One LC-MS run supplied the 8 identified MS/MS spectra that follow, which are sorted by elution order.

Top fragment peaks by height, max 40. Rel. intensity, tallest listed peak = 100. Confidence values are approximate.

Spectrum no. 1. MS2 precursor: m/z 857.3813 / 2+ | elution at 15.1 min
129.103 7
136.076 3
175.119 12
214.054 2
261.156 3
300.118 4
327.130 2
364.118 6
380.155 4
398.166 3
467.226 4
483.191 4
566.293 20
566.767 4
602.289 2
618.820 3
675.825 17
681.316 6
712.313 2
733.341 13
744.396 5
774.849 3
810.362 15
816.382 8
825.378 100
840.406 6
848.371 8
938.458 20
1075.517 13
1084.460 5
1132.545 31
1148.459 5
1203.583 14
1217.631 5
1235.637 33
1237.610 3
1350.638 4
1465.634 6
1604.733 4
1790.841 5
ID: TM[Oxidation]DFAGHKEDVYER
P(correct): 0.99
Runners-up: none
Modifications: oxidation on M2
Intensity explained: 74%
Protein: Ketol-acid reductoisomerase, mitochondrial (SMACR_03111, A0A8S8ZUD5)
Residues the ladder does not order: T1-M2, Y12-E13
Peak assignments:
129.103 7 ?
136.076 3 immonium Y
175.119 12 y1
214.054 2 ?
261.156 3 ?
300.118 4 b3-CH4SO
327.130 2 ?
364.118 6 b3
380.155 4 ?
398.166 3 ?
467.226 4 y3
483.191 4 ?
566.293 20 y4
566.767 4 y9^2
602.289 2 y10^2
618.820 3 ?
675.825 17 y11^2
681.316 6 y5
712.313 2 ?
733.341 13 y12^2
744.396 5 ?
774.849 3 ?
810.362 15 y6
816.382 8 ?
825.378 100 precursor-CH4SO^2
840.406 6 b8-CH4SO
848.371 8 precursor-H2O^2
938.458 20 y7
1075.517 13 y8
1084.460 5 ?
1132.545 31 y9
1148.459 5 b10
1203.583 14 y10
1217.631 5 ?
1235.637 33 ?
1237.610 3 ?
1350.638 4 y11
1465.634 6 ?
1604.733 4 ?
1790.841 5 ?

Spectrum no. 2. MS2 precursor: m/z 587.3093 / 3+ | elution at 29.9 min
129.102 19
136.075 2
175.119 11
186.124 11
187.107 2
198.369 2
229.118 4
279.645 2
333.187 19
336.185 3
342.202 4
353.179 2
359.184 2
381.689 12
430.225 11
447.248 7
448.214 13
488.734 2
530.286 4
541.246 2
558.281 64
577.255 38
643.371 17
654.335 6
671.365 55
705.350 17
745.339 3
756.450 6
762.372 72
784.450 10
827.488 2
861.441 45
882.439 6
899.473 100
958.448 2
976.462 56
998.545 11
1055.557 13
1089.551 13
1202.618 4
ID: RAMAQLLDVGKEDSAR
P(correct): 0.99
Runners-up: none
Modifications: none
Intensity explained: 93%
Protein: DUF292-domain-containing protein (SMACR_01828, A0A8S9A2Z4)
Residues the ladder does not order: R1-M3, S14-A15
Peak assignments:
129.102 19 ?
136.075 2 ?
175.119 11 y1
186.124 11 int(GK)
187.107 2 ?
198.369 2 ?
229.118 4 int(LD)
279.645 2 b5^2
333.187 19 y3
336.185 3 b6^2
342.202 4 int(LLD)
353.179 2 y6^2
359.184 2 b3
381.689 12 y7^2
430.225 11 b4
447.248 7 ?
448.214 13 y4
488.734 2 y9^2
530.286 4 a5
541.246 2 ?
558.281 64 b5
577.255 38 y5
643.371 17 a6
654.335 6 b6-NH3
671.365 55 b6
705.350 17 y6
745.339 3 y7-NH3
756.450 6 a7
762.372 72 y7
784.450 10 b7
827.488 2 ?
861.441 45 y8
882.439 6 ?
899.473 100 b8
958.448 2 y9-H2O
976.462 56 y9
998.545 11 b9
1055.557 13 b10
1089.551 13 y10
1202.618 4 ?

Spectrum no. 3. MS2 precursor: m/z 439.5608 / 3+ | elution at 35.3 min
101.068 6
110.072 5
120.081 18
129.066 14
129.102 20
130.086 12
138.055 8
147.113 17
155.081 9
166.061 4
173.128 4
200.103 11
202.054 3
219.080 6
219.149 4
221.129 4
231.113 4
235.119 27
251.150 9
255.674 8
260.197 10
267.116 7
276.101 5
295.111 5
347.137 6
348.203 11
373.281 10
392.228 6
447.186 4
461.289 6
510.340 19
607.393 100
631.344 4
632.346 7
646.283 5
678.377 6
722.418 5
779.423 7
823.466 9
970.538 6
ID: AGAM[Oxidation]FTDPHLLK
P(correct): 0.99
Runners-up: none
Modifications: oxidation on M4
Intensity explained: 81%
Protein: AMP-dependent synthetase/ligase domain-containing protein (SMACR_06345, A0A8S8ZZZ0)
Residues the ladder does not order: A1-G2
Peak assignments:
101.068 6 ?
110.072 5 immonium H
120.081 18 immonium F
129.066 14 b2
129.102 20 y1-H2O
130.086 12 y1-NH3
138.055 8 ?
147.113 17 y1
155.081 9 ?
166.061 4 ?
173.128 4 ?
200.103 11 b3
202.054 3 ?
219.080 6 int(AM[Oxidation])
219.149 4 ?
221.129 4 ?
231.113 4 ?
235.119 27 int(PH)
251.150 9 int(HL)
255.674 8 y4^2
260.197 10 y2
267.116 7 int(M[Oxidation]F-CO)
276.101 5 int(GAM[Oxidation])
295.111 5 int(M[Oxidation]F)
347.137 6 b4
348.203 11 int(PHL)
373.281 10 y3
392.228 6 ?
447.186 4 ?
461.289 6 int(PHLL)
510.340 19 y4
607.393 100 y5
631.344 4 ?
632.346 7 ?
646.283 5 b7-CH4SO
678.377 6 ?
722.418 5 y6
779.423 7 ?
823.466 9 y7
970.538 6 y8

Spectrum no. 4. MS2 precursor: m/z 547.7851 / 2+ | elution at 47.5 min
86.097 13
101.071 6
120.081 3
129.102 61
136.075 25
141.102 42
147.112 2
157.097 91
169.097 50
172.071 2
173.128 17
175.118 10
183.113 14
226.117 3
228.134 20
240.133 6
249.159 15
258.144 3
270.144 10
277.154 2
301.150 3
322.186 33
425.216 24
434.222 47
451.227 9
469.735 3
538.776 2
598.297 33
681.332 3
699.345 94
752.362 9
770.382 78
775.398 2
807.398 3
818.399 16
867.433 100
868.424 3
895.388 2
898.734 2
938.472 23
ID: GVAPATFEFR
P(correct): 0.99
Runners-up: none
Modifications: none
Intensity explained: 84%
Protein: Exonuclease domain-containing protein (SMACR_05533, A0A8S9A078)
Residues the ladder does not order: G1-V2
Peak assignments:
86.097 13 ?
101.071 6 ?
120.081 3 immonium F
129.102 61 a2
136.075 25 ?
141.102 42 int(AP-CO)
147.112 2 ?
157.097 91 b2
169.097 50 int(AP)
172.071 2 ?
173.128 17 ?
175.118 10 y1
183.113 14 ?
226.117 3 ?
228.134 20 b3
240.133 6 int(APA)
249.159 15 ?
258.144 3 ?
270.144 10 int(PAT)
277.154 2 ?
301.150 3 ?
322.186 33 y2
425.216 24 y7-H2O^2
434.222 47 y7^2
451.227 9 y3
469.735 3 y8^2
538.776 2 precursor-H2O^2
598.297 33 y4
681.332 3 y5-H2O
699.345 94 y5
752.362 9 ?
770.382 78 y6
775.398 2 ?
807.398 3 ?
818.399 16 ?
867.433 100 y7
868.424 3 ?
895.388 2 ?
898.734 2 ?
938.472 23 y8

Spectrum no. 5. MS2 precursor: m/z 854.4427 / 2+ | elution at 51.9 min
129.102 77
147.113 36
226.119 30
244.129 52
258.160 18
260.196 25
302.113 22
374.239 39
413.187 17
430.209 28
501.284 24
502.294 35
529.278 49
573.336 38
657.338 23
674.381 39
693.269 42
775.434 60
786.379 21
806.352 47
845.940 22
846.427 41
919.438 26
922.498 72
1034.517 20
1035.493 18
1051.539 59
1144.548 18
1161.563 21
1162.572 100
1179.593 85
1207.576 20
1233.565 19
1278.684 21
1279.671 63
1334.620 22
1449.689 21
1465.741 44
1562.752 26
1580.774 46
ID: KDWVQEFTTAQNLK
P(correct): 0.99
Runners-up: none
Modifications: none
Intensity explained: 69%
Protein: Glucan 1,3-beta-glucosidase (SMACR_08936, A0A8S8ZNZ9)
Residues the ladder does not order: K1-D2
Peak assignments:
129.102 77 y1-H2O
147.113 36 y1
226.119 30 b2-H2O
244.129 52 b2
258.160 18 ?
260.196 25 y2
302.113 22 int(DW)
374.239 39 y3
413.187 17 b3-NH3
430.209 28 b3
501.284 24 a4
502.294 35 y4
529.278 49 b4
573.336 38 y5
657.338 23 b5
674.381 39 y6
693.269 42 ?
775.434 60 y7
786.379 21 b6
806.352 47 ?
845.940 22 ?
846.427 41 ?
919.438 26 ?
922.498 72 y8
1034.517 20 y9-NH3
1035.493 18 ?
1051.539 59 y9
1144.548 18 ?
1161.563 21 ?
1162.572 100 y10-NH3
1179.593 85 y10
1207.576 20 ?
1233.565 19 ?
1278.684 21 y11
1279.671 63 ?
1334.620 22 b11
1449.689 21 ?
1465.741 44 ?
1562.752 26 y13-NH3
1580.774 46 ?

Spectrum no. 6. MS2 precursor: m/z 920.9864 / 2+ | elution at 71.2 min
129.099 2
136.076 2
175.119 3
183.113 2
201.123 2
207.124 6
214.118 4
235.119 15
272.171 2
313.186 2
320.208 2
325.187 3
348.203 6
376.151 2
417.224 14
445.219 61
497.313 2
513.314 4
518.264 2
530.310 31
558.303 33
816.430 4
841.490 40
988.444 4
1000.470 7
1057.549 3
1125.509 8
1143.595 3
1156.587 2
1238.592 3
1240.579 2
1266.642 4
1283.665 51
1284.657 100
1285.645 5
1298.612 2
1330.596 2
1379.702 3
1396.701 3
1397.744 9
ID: [Gln->pyro-Glu]-QVPHLPETDPLLATGNR
P(correct): 0.90
Runners-up: none
Modifications: cyclisation to pyroglutamate on the N-terminus
Intensity explained: 62%
Protein: Uncharacterized protein (SMACR_00179, A0A8S9A734)
Residues the ladder does not order: Q1-H4, P6-E7, T8-D9, P10-L12, A13-N16
Peak assignments:
129.099 2 ?
136.076 2 ?
175.119 3 y1
183.113 2 a2
201.123 2 ?
207.124 6 int(PH-CO)
214.118 4 ?
235.119 15 int(PH)
272.171 2 ?
313.186 2 ?
320.208 2 ?
325.187 3 ?
348.203 6 int(PHL)
376.151 2 ?
417.224 14 a4
445.219 61 b4
497.313 2 ?
513.314 4 ?
518.264 2 y5
530.310 31 a5
558.303 33 b5
816.430 4 ?
841.490 40 y8
988.444 4 ?
1000.470 7 b9
1057.549 3 y10
1125.509 8 ?
1143.595 3 ?
1156.587 2 ?
1238.592 3 ?
1240.579 2 ?
1266.642 4 y12-NH3
1283.665 51 y12
1284.657 100 ?
1285.645 5 ?
1298.612 2 ?
1330.596 2 ?
1379.702 3 y13-NH3
1396.701 3 ?
1397.744 9 ?

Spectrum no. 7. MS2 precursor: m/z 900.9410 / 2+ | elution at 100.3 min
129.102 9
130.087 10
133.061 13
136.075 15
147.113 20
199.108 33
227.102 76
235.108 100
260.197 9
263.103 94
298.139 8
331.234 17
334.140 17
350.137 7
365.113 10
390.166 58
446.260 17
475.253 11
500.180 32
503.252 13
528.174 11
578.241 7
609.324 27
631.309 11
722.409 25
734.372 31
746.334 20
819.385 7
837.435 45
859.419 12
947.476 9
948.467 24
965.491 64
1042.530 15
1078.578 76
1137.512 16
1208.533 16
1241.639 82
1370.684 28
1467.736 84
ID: DFAPEYLQDIYDAIK
P(correct): 0.99
Runners-up: none
Modifications: none
Intensity explained: 87%
Protein: SEC7 domain-containing protein (SMACR_03809, A0A8S9A345)
Residues the ladder does not order: D1-F2
Peak assignments:
129.102 9 y1-H2O
130.087 10 y1-NH3
133.061 13 ?
136.075 15 immonium Y
147.113 20 y1
199.108 33 int(PE-CO)
227.102 76 int(PE)
235.108 100 a2
260.197 9 y2
263.103 94 b2
298.139 8 int(APE)
331.234 17 y3
334.140 17 b3
350.137 7 int(YDA)
365.113 10 ?
390.166 58 int(PEY)
446.260 17 y4
475.253 11 ?
500.180 32 ?
503.252 13 int(PEYL)
528.174 11 ?
578.241 7 ?
609.324 27 y5
631.309 11 int(PEYLQ)
722.409 25 y6
734.372 31 y12^2
746.334 20 int(PEYLQD)
819.385 7 ?
837.435 45 y7
859.419 12 ?
947.476 9 y8-H2O
948.467 24 y8-NH3
965.491 64 y8
1042.530 15 ?
1078.578 76 y9
1137.512 16 ?
1208.533 16 ?
1241.639 82 y10
1370.684 28 y11
1467.736 84 y12

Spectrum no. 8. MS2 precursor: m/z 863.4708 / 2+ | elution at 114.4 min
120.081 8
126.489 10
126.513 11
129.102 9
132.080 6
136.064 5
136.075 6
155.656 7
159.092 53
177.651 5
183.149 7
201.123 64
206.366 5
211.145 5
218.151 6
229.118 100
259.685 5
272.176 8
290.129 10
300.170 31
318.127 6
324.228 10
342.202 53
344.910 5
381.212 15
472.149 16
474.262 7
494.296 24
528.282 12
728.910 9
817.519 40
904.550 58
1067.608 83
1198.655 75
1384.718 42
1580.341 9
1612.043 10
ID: DILWMYSPLILYAK
P(correct): 0.99
Runners-up: none
Modifications: none
Intensity explained: 80%
Protein: Exocyst complex component Sec3 PIP2-binding N-terminal domain-containing protein (SMACR_00690, A0A8S8ZXZ4)
Residues the ladder does not order: D1-I2, P8-I10, A13-K14
Peak assignments:
120.081 8 ?
126.489 10 ?
126.513 11 ?
129.102 9 y1-H2O
132.080 6 ?
136.064 5 ?
136.075 6 immonium Y
155.656 7 ?
159.092 53 immonium W
177.651 5 ?
183.149 7 int(PL-CO)
201.123 64 a2
206.366 5 ?
211.145 5 int(PL)
218.151 6 y2
229.118 100 b2
259.685 5 ?
272.176 8 int(LW-CO)
290.129 10 ?
300.170 31 int(LW)
318.127 6 int(WM)
324.228 10 int(PLI)
342.202 53 b3
344.910 5 ?
381.212 15 y3
472.149 16 ?
474.262 7 ?
494.296 24 y4
528.282 12 b4
728.910 9 ?
817.519 40 y7
904.550 58 y8
1067.608 83 y9
1198.655 75 y10
1384.718 42 ?
1580.341 9 ?
1612.043 10 ?

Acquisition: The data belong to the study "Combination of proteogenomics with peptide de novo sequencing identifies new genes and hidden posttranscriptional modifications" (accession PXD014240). The sample was taken from Sordaria macrospora. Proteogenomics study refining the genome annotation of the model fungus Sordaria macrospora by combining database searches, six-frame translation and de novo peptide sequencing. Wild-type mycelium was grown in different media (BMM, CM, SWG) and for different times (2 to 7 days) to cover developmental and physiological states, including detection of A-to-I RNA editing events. Recorded for this sample: strain: R19027 (wild type); genotype: wild type; genome: PRJNA391581; material: mycelium; time: 7 days; medium: BMM liquid medium; method: trypsin digestion, pH 8. Proteolysis was carried out with trypsin.